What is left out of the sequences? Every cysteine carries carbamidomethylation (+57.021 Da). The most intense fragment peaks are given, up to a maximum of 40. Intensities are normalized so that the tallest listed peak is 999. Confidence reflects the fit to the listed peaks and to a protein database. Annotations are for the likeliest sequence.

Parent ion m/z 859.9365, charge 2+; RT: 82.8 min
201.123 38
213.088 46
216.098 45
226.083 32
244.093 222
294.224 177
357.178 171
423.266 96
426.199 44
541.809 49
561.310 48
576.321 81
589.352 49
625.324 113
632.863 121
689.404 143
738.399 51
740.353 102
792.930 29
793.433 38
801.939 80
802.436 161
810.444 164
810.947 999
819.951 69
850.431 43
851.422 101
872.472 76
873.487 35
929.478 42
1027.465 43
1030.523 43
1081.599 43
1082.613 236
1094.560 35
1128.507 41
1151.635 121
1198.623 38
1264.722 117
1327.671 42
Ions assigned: 810.947 prec-H3PO4++, 1082.613 y9, 244.093 b2, 294.224 y2, 357.178 b3, 689.404 y12-H3PO4++, 632.863 y11-H3PO4++, 1151.635 y10-H3PO4, 1264.722 y11-H3PO4, 625.324 y5, 740.353 y6, 851.422 prec-NH3++, 423.266 y3, 576.321 y10-H3PO4++, 872.472 y7, 738.399 y12++, 541.809 y9++, 216.098 a2, 1327.671 b12-H3PO4, 1198.623 b11-H3PO4, 226.083 b2-H2O
Proposed sequence: NELLS[Phospho]PLK[Label:2H(4)]DSDEIR[Label:13C(6)] (prob. 0.99)
Modifications: phosphorylation on S5, a SILAC label on K8 and a heavy SILAC label on R14; Error: +3.0 ppm; Matched intensity: 74%; Backbone bonds with an ion: 8 of 13; Organism: Homo sapiens; Precursor neutral mass: 1717.858 Da; Residues whose order the peaks leave open: N1-E2, L4-S5, P6-L7, S10-D11, I13-R14

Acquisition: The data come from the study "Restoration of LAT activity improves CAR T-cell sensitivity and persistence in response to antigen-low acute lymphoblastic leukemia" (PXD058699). The sample under study is from Homo sapiens. Conditions of this sample: strain: Jurkat (CD22BBz CAR clone) co-incubated with NALM6; material: cells; time: 15 min co-incubation; extract: phosphopeptides (TiO2 and Fe-NTA enrichment); fraction: high pH fraction 11. Proteins were cut into peptides with trypsin. Spectra from Q Exactive HF-X, fragmentation method HCD.